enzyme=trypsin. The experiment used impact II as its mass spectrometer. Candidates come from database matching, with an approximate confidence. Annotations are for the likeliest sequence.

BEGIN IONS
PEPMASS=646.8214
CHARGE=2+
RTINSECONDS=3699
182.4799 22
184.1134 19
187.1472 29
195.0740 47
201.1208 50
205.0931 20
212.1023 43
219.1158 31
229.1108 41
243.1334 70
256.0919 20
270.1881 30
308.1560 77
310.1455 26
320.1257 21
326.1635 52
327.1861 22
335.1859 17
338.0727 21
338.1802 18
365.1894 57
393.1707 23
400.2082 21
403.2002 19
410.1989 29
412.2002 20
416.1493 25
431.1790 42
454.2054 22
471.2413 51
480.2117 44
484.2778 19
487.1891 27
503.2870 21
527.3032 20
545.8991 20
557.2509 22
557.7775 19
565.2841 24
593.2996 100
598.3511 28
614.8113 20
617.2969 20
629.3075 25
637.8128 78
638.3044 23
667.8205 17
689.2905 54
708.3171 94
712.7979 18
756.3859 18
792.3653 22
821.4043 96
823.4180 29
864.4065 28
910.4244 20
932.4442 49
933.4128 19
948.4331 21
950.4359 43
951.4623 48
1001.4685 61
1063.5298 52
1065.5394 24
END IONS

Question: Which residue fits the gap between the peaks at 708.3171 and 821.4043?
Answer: Here the gap is 113.0872, a match for leucine or isoleucine (L/I) with its residue mass of 113.0841.

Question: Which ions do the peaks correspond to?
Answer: b2-H2O 212.1023, y3 365.1894, internal DLDS 431.1790, internal LEID 471.2413, y4 480.2117, y5 593.2996, parent-H2O^2 637.8128, parent-NH3^2 638.3044, y6 708.3171, y7 821.4043, y8-H2O 932.4442, y8-NH3 933.4128, y8 950.4359, y9 1063.5298

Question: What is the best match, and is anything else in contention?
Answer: QTLEIDLDSMK
Estimated confidence: 99%

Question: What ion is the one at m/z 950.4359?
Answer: For m/z 950.4359, the assignment is y8: the last 8 residues (EIDLDSMK), charge 1+.

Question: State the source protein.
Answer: Keratin, type I cytoskeletal 18 (Krt18, Q5BJY9), residues 297 to 307.